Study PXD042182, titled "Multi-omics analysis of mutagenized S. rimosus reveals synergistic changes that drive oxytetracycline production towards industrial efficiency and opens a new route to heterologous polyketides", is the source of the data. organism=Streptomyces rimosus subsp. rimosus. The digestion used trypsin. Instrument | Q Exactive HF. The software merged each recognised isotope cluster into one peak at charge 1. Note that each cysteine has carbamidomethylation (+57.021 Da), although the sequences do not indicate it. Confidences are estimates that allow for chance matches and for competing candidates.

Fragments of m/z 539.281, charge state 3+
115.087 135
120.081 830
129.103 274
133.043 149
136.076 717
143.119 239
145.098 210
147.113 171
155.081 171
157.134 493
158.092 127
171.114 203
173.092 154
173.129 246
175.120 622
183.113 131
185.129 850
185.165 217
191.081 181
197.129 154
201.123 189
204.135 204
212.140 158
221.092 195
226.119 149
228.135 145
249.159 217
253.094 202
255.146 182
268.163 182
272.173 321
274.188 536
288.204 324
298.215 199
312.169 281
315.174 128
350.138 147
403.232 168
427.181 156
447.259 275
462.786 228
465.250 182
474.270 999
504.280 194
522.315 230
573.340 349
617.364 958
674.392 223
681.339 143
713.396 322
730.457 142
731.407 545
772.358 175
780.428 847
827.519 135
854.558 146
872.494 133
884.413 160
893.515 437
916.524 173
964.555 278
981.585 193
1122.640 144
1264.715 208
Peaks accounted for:
ion	m/z
y4	474.270
Imm-F	120.081
y1	175.120
y7	731.407
y2	274.188
y5	573.340
y7-H2O	713.396
y6	674.392
a2	185.165
b4	465.250
b6	772.358
y3	403.232
Imm-C(cam)	133.043
y1-NH3	158.092
Peptide matches:
1) LVHDFCLGTVAEVR (99%)
PTMs: only the fixed ones
Monoisotopic mass: 1614.8188 Da
Matched intensity: 30%
Cleavages seen: 9 of 13
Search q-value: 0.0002
From protein: Xanthine-guanine phosphoribosyltransferase (SRIMR7_20670, A0ABY3Z373)
Protein positions: 107-120
Organism: Streptomyces rimosus
Residues the ladder does not order: L1-D4, F5-C6